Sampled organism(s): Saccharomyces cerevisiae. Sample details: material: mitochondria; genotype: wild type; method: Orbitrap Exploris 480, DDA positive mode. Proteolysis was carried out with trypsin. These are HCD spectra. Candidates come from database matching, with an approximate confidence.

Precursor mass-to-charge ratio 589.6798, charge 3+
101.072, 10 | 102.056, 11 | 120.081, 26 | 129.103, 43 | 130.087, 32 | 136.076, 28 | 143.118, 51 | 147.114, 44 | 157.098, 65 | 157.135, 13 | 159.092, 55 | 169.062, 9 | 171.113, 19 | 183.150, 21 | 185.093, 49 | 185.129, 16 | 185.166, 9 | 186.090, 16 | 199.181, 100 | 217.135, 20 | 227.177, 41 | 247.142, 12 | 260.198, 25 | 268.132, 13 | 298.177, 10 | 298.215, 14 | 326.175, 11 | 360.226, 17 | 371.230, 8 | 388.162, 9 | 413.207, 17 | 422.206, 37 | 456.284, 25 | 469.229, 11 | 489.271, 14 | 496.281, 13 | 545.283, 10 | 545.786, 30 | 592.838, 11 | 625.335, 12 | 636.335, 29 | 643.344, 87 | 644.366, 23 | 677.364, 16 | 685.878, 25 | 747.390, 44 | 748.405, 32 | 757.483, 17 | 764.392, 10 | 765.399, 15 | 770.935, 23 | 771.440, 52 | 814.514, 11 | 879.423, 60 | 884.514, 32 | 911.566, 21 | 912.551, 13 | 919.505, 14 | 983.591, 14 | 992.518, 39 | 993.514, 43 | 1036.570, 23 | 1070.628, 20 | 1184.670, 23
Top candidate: ILAVWNSVIKPGDNIK
Certainty: 99%
Share of listed intensity explained: 42%
Backbone bonds with an ion: 12 of 15
Precursor neutral mass: 1766.018 Da
Labelled peaks:
- y1-18, 129.10
- y1-17, 130.09
- y1, 147.11
- immonium W, 159.09
- a2, 199.18
- b2, 227.18
- y2, 260.20
- b3, 298.22
- WNS internal, 388.16
- y4, 489.27
- y11^2, 592.84
- y6-18, 625.34
- y6, 643.34
- y12-17^2, 677.36
- y12^2, 685.88
- y14^2, 770.94
- y7, 771.44
- y8, 884.51
- y9, 983.59
- y10, 1070.63
- y11, 1184.67